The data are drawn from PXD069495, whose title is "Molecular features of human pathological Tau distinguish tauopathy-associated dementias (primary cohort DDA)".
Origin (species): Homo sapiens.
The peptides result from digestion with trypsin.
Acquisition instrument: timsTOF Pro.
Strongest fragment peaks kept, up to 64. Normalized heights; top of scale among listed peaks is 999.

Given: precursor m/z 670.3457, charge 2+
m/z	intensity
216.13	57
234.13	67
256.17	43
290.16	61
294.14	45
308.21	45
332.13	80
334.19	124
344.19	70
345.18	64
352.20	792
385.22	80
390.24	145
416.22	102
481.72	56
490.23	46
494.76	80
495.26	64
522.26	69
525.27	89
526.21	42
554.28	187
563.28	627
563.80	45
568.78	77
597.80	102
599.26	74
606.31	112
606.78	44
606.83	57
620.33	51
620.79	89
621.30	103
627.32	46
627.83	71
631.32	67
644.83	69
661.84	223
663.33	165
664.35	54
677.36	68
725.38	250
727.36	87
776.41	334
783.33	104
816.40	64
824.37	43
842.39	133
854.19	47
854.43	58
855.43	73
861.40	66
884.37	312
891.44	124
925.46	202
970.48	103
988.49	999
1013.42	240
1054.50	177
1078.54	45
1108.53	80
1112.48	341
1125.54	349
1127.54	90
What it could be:
* TLHPDLGTDKDK, probability 99%
Modifications: none
Calculated mass: 1338.6779 Da
Mass error: -0.8 ppm
Share of listed intensity explained: 48%
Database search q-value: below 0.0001
Residues whose order the peaks leave open: T1-L2, T8-D9, D11-K12
Ions assigned: b3-18 at 334.19; int TDK at 345.18; b3 at 352.20; y3 at 390.24; y10-18^2 at 554.28; y10^2 at 563.28; int PDLGTD at 599.26; y5 at 606.31; precursor-17^2 at 661.84; y6 at 663.33; b6 at 677.36; y7 at 776.41; y8 at 891.44; y9-18 at 970.48; y9 at 988.49; b10 at 1078.54; y10-17 at 1108.53
Looks chimeric with: SKAEAESLYQSK (2+, m/z 670.84): b2 at 216.13; b4 at 416.22; y4 at 525.27; y6 at 725.38; y7 at 854.43; y8 at 925.46; y9 at 1054.50; y10 at 1125.54